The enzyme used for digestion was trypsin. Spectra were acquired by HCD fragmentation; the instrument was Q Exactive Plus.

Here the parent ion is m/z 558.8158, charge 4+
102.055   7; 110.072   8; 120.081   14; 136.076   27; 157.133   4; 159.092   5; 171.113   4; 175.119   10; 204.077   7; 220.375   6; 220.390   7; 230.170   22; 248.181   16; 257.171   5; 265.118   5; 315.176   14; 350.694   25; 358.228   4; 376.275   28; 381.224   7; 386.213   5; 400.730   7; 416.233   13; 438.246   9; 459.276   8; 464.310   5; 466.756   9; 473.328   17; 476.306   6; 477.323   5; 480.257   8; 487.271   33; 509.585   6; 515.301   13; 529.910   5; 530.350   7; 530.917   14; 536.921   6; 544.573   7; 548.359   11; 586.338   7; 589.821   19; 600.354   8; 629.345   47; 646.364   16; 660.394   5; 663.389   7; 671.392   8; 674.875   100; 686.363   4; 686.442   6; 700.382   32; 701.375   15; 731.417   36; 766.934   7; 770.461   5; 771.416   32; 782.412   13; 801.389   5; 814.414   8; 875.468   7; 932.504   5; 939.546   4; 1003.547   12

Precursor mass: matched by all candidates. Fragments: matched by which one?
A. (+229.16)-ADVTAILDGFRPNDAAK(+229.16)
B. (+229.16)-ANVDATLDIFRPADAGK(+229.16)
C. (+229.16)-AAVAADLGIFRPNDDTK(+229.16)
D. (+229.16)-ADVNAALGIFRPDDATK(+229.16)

Option: D; peptide: (+229.16)-ADVNAALGIFRPDDATK(+229.16). Count the b and y ions that match: 3 for A, 4 for B, 2 for C and 15 for D.

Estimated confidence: 0.99
Peak identities: F immonium at 120.081 | int. LG at 171.113 | whole tag at 230.170 | y1 at 376.275 | b2 at 416.233 | y2 at 477.323 | b3 at 515.301 | y3-18 at 530.350 | y3 at 548.359 | y8^2+ at 589.821 | b4 at 629.345 | y9^2+ at 646.364 | y4 at 663.389 | y10^2+ at 674.875 | b5 at 700.382 | y11^2+ at 731.417 | y12^2+ at 766.934 | b6 at 771.416 | y6 at 875.468